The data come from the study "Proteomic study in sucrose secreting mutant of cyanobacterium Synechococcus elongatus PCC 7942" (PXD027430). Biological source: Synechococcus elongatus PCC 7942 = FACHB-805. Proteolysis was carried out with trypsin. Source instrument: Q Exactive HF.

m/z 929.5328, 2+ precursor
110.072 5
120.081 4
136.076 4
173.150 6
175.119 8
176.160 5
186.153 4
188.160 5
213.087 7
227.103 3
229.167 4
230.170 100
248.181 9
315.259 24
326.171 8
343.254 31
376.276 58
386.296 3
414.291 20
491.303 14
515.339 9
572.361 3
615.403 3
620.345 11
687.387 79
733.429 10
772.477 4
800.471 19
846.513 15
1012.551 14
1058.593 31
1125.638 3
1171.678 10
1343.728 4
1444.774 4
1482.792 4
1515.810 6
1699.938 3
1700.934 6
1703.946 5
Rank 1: (+229.16)-IATGDIPDILEDK(+229.16)
Reliability: 0.99
Competing matches: -
Mods: a TMT 6/10/11-plex tag on the N-terminus and a TMT 6/10/11-plex tag on K13
Precursor error: +0.5 ppm
Matched intensity: 87%
Bond coverage: 11 of 12
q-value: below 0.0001
Measured neutral mass: 1857.051 Da
Order not fixed by the main ion series: P7-D8
Peak labels:
376.276  y1
491.303  y2
620.345  y3
733.429  y4
846.513  y5
1058.593  y7
1171.678  y8
1343.728  y10
1444.774  y11
1515.810  y12
343.254  b1
414.291  b2
515.339  b3
572.361  b4
687.387  b5
800.471  b6
1012.551  b8
1125.638  b9
1482.792  b12
315.259  a1
386.296  a2
772.477  a6
213.087  internal-PD
326.171  internal-DIP
230.170  cleaved tag